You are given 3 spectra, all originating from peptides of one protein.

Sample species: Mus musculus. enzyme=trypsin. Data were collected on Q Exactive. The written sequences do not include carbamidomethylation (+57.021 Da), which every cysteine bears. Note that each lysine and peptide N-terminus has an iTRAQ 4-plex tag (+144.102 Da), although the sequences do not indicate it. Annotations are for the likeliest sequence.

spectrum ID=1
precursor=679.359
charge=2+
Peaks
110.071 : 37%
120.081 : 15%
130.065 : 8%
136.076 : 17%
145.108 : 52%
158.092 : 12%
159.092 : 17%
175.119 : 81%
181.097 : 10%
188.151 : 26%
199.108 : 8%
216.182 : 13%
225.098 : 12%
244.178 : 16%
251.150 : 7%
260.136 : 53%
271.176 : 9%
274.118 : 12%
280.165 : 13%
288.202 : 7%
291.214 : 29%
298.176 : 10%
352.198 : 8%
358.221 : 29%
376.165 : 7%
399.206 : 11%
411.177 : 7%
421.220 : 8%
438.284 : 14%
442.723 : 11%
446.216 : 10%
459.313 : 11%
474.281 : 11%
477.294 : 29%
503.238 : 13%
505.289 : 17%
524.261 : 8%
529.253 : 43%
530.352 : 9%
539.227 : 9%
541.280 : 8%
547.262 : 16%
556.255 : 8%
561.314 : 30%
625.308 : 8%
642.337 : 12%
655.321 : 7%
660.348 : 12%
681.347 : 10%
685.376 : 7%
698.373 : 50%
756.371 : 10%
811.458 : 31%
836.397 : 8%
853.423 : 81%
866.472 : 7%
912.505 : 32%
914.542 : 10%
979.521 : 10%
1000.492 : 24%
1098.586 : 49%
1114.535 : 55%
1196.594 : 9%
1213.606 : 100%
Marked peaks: y1 at 175.119; y2 at 288.202; y3 at 474.281; y4 at 561.314; y5 at 698.373; y6 at 811.458; y7 at 912.505; y8 at 1098.586; b1 at 260.136; b2 at 446.216; b3 at 547.262; b4 at 660.348; b5²⁺ at 399.206; b6²⁺ at 442.723; y1-NH3 at 158.092; y2-NH3 at 271.176; y5-NH3 at 681.347; y8-NH3²⁺ at 541.280; b3-H2O at 529.253; b4-H2O at 642.337; int HS at 225.098; int IH at 251.150; int SW at 274.118; int TIH at 352.198; int HSW at 411.177; int IHSW at 524.261; H immonium at 110.071; W immonium at 159.092; intact tag at 145.108
Best match: DWTIHSWIR
P(correct): 0.99
Alternative assignments: none in contention

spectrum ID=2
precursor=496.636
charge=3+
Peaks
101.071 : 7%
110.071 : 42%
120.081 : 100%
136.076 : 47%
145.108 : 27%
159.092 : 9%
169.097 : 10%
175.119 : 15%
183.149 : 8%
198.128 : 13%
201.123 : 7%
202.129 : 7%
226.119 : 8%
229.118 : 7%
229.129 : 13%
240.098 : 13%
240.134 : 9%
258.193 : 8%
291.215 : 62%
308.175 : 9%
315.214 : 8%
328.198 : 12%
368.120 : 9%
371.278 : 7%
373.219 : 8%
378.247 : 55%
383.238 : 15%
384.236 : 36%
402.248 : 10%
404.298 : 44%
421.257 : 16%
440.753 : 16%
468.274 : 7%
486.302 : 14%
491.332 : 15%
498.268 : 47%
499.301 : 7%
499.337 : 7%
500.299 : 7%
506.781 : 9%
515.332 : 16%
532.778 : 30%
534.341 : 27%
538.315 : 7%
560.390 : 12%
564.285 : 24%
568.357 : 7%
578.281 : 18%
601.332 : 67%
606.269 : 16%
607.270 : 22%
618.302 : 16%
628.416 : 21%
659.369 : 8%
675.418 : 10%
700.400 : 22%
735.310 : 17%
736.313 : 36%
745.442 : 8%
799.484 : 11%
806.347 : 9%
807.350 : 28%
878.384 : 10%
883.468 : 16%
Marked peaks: y1 at 291.215; y2 at 404.298; y4 at 560.390; y5 at 675.418; b2 at 373.219; b3 at 486.302; b4 at 601.332; b5 at 700.400; intact tag at 145.108
Best match: EVLDVLDGVLK
P(correct): 0.99
Alternative assignments: none in contention

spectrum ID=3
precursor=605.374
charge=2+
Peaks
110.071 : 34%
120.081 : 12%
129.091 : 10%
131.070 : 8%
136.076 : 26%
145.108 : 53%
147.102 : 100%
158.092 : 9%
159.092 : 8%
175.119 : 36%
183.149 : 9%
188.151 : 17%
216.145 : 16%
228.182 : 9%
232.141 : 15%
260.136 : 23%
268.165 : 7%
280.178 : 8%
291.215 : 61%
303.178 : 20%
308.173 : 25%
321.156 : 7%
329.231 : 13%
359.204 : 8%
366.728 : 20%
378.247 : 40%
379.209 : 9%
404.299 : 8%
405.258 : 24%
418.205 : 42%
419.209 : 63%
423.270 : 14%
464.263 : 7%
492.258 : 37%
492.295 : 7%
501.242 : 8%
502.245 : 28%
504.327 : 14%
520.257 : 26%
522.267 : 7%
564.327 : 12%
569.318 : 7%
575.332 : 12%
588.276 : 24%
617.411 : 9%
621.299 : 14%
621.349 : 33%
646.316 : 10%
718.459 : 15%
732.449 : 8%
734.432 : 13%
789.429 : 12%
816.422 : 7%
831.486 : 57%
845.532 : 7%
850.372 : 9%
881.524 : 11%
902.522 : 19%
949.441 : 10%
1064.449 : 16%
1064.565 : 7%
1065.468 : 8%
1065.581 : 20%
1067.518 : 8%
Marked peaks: y1 at 291.215; y2 at 405.258; y3 at 504.327; y4 at 617.411; y5 at 718.459; y6 at 881.524; b1 at 216.145; b2 at 329.231; b3 at 492.295; b4-H2O at 575.332; a1 at 188.151; Y immonium at 136.076; intact tag at 145.108
Best match: ALYTLVNK
P(correct): 0.99
Alternative assignments: none in contention

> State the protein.
Small ribosomal subunit protein mS27 (Mrps27, Q8BK72).

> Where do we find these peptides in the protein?
DWTIHSWIR (106-114), ALYTLVNK (125-132), EVLDVLDGVLK (278-288).

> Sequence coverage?
The coverage comes to 28 of 415 residues, or 7%.